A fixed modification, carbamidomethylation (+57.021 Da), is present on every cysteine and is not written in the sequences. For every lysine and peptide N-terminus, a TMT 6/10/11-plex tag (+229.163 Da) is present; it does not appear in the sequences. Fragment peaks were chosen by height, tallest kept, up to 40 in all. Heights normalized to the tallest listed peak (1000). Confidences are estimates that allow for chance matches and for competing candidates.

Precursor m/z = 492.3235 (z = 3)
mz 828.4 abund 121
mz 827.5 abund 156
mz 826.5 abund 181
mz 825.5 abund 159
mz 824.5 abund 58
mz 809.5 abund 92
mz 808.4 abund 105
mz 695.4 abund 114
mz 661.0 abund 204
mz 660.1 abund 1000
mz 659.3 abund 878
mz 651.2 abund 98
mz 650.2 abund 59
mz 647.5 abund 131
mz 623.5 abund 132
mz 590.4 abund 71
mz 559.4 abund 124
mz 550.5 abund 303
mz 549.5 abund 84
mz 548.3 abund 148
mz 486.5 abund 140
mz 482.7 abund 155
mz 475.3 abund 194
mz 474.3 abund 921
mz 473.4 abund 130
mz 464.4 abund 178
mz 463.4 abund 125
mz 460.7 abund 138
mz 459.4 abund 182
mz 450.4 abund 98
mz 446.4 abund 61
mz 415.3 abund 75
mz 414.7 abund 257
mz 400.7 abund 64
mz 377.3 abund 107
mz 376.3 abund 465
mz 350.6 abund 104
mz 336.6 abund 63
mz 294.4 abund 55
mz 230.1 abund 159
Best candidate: KIQVGDK (prob. 98%)
Mods: only the fixed ones
Bonds covered: 4 of 6
Precursor neutral mass: 1473.949 Da
Fragment annotation: 376.3 is y(1) | 548.3 is y(3) | 647.5 is y(4) | 294.4 is b(1)(2+) | 464.4 is b(4)(2+) | 550.5 is b(6)(2+) | 473.4 is y(2)-H2O | 474.3 is y(2)-NH3 | 559.4 is a(1) | 486.5 is parent-H2O(3+) | 377.3 is y(1) M+1 | 475.3 is y(2)-NH3 M+1

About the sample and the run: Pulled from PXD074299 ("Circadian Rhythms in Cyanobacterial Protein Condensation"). The analysed material came from Synechococcus elongatus PCC 7942 = FACHB-805. Proteolysis: trypsin. Instrument used: Orbitrap Fusion Lumos. Fragmentation used: CID. Fragment tolerance: 0.5 m/z.